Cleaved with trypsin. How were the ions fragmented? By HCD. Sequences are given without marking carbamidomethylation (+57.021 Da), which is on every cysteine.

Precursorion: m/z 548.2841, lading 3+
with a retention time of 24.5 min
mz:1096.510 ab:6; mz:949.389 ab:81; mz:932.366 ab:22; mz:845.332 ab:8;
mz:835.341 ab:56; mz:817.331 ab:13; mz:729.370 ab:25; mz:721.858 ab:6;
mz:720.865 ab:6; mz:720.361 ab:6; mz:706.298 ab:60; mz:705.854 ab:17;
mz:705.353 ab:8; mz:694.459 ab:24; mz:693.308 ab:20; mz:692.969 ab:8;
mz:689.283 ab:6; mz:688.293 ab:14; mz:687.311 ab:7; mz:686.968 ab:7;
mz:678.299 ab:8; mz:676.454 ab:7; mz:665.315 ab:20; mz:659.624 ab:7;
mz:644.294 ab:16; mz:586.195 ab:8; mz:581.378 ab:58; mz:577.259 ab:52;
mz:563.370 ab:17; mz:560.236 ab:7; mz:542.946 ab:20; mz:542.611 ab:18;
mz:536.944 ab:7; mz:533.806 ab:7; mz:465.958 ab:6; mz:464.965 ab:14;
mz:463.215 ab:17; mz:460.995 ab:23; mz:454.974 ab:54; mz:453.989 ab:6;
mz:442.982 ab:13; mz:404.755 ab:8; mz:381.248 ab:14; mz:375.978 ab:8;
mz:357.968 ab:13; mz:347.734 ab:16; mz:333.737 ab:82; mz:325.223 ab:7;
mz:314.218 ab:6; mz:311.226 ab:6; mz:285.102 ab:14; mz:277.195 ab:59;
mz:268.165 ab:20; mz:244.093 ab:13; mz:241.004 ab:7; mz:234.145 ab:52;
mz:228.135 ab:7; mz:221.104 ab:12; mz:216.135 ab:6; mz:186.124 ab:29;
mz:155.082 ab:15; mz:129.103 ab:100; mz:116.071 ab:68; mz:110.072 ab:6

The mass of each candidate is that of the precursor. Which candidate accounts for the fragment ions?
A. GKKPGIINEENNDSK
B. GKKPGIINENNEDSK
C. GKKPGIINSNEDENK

The answer is A.

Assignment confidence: 99%
Labelled peaks: y1-H2O+ (129.103); internal PG (155.082); b2+ (186.124); y2-H2O+ (216.135); internal IN (228.135); y2+ (234.145); internal NE (244.093); internal PGI (268.165); b3+ (314.218); b7++ (347.734); internal PGII (381.248); b8++ (404.755); y4+ (463.215); b10++ (533.806); p-NH3+++ (542.611); p-NH3+++ isotope (542.946); y5-NH3+ (560.236); b6-H2O+ (563.370); y5+ (577.259); b6+ (581.378); y12++ (665.315); b7-H2O+ (676.454); y6-H2O+ (688.293); y6-NH3+ (689.283); b7+ (694.459); b13++ (705.353); y6+ (706.298); y13-H2O++ (720.361); y13-H2O++ isotope (720.865); y13++ (729.370); y7-H2O+ (817.331); y7+ (835.341); y8-NH3+ (932.366); y8+ (949.389)